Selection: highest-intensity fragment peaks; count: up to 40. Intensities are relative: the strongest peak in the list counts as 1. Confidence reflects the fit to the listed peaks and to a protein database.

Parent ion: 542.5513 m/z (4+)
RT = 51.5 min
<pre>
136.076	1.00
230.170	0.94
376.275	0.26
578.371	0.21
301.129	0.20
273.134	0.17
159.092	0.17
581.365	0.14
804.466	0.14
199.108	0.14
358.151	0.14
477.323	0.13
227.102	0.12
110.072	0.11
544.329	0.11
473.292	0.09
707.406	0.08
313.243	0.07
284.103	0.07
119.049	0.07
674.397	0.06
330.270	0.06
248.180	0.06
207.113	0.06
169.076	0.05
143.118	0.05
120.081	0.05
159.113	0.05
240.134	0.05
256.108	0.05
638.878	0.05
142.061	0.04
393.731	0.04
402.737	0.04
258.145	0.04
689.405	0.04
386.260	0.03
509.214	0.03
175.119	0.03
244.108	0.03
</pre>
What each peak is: y(1) 376.275, y(2) 477.323, y(3) 578.371, y(5) 804.466, y(5) 2+ 402.737, y(6) 2+ 581.365, y(7) 2+ 638.878, y(8) 2+ 674.397, b(2) 301.129, b(3) 358.151, y(4)-H2O 689.405, y(5)-H2O 2+ 393.731, b(2)-NH3 284.103, a(2) 273.134, int(PE-CO) 199.108, int(PE) 227.102, int(GLS-H2O) 240.134, int(WG) 244.108, int(GLS) 258.145, int(DK[TMT6plex]) 473.292, int(ADK[TMT6plex]) 544.329, immonium Y 136.076, immonium W 159.092, intact tag 230.170
Proposed peptides: {"NWGLSVYADK[TMT6plex]PETTK[TMT6plex]": "confident"}
PTMs: a TMT 6/10/11-plex tag on K10 and a TMT 6/10/11-plex tag on K15 | Elemental formula: C93[13C]8H157N21[15N]2O29 | Monoisotopic mass: 2166.1727 Da | Mass error: +1.6 ppm | Share of listed intensity explained: 83% | From protein: Alpha-1-acid glycoprotein 1 (ORM1, P02763) | Measured neutral mass: 2166.176 Da

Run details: Taxon: Homo sapiens. Conditions of this sample: run type: fraction series; material: corneal stroma tissue (surgical lenticule); clinical group: myopia; tmt channels: low myopia (3 pools) and high myopia (3 pools); fraction: fraction 8. Peptides were generated by digestion with trypsin. Instrument: Q Exactive (fragmentation by HCD).